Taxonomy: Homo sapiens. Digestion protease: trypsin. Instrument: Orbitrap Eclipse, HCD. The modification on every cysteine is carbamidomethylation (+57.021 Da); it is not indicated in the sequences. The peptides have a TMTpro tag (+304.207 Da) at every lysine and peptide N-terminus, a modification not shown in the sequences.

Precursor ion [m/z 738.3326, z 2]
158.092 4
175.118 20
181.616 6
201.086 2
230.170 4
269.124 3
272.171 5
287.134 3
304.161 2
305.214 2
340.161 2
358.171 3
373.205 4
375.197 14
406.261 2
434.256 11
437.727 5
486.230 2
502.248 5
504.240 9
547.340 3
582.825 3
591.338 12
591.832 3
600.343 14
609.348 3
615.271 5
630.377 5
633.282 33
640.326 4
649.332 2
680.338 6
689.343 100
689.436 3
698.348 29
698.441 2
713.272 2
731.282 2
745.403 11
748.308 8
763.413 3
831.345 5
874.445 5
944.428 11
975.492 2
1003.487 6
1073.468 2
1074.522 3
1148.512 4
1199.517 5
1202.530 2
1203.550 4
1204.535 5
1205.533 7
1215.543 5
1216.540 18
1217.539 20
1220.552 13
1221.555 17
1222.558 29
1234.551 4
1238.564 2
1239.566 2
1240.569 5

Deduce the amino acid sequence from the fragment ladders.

From precursor m/z 738.3326 and charge 2+, the neutral mass comes to 1474.651 Da.

In the y series, reading runs from the C-terminus and begins at water plus a proton (19.018):
y1 175.118: +156.100 = R
y2 304.161: +129.043 = E
y3 375.197: +71.036 = A
y4 504.240: +129.043 = E
y5 633.282: +129.042 = E
y6 748.308: +115.026 = D
From the last y ion to the whole peptide (MH+): 727.35 = a gap of unknown composition

Reading the b ions from the N-terminus, with a proton (1.007) as the start:
b1 434.256: +433.249 = E with the terminal +304.21
b2 547.340: +113.084 = L/I

b 547.340 plus y 748.308 differs from the neutral mass plus two protons by 181.02 = T(+79.97)

The matched peptide is ELT(+79.97)DEEAER, calculated mass 1474.651 Da. Note that the steps do not separate L from I.

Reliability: high, 99%
Peak annotations: 689.343 parent-H3PO4++, 633.282 y(5), 175.118 y(1), 375.197 y(3), 944.428 y(8)-H3PO4, 434.256 b(1), 745.403 b(4)-H3PO4, 504.240 y(4), 748.308 y(6), 1003.487 b(6)-H3PO4, 630.377 b(3)-H3PO4, 615.271 y(5)-H2O, 831.345 y(7)-H3PO4, 874.445 b(5)-H3PO4, 158.092 y(1)-NH3, 547.340 b(2), 358.171 y(3)-NH3, 287.134 y(2)-NH3, 1074.522 b(7)-H3PO4, 305.214 cleaved tag, 406.261 a(1), 304.161 y(2), 201.086 internal EA, 486.230 y(4)-H2O, 731.282 y(6)-NH3